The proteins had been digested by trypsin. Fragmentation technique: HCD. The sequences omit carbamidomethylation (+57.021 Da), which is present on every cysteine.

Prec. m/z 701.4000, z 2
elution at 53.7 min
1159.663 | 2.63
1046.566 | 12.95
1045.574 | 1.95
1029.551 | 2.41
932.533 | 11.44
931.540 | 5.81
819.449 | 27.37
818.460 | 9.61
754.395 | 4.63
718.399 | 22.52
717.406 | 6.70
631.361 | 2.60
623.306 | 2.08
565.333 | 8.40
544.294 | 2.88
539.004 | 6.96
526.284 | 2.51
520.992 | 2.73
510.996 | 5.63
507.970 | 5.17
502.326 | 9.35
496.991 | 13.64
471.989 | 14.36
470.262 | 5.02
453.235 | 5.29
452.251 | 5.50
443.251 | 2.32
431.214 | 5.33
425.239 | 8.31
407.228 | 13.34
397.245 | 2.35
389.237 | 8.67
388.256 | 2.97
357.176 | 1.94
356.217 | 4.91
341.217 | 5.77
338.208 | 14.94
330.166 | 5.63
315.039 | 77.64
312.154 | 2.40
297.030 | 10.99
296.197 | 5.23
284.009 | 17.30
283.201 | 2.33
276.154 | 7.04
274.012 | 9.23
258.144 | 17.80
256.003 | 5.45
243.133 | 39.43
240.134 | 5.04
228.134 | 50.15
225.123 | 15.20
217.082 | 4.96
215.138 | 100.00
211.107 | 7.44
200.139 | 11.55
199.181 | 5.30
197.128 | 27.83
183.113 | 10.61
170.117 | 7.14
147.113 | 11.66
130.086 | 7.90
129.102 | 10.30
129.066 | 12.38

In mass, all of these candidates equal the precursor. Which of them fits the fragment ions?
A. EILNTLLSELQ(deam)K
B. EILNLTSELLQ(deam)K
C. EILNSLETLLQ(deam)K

Select B (EILNLTSELLQ(deam)K). Match counts for b and y ions: 10 for A, 13 for B and 10 for C.

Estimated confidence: 0.90
Peak assignments:
ion	m/z
y1-H2O	129.102
y1-NH3	130.086
y1	147.113
internal-LN-CO	200.139
a2	215.138
internal-SE	217.082
b2-H2O	225.123
internal-LN	228.134
b2	243.133
y2-H2O	258.144
y2	276.154
internal-SEL-H2O	312.154
internal-SEL	330.166
b3-H2O	338.208
internal-ILN	341.217
b3	356.217
y3	389.237
internal-LTSE	431.214
internal-SELL	443.251
b4-H2O	452.251
b4-NH3	453.235
b4	470.262
y4	502.326
b5-H2O	565.333
y5	631.361
y6	718.399
b7-NH3	754.395
y7	819.449
y8	932.533
y9-NH3	1029.551
y9	1046.566
y10	1159.663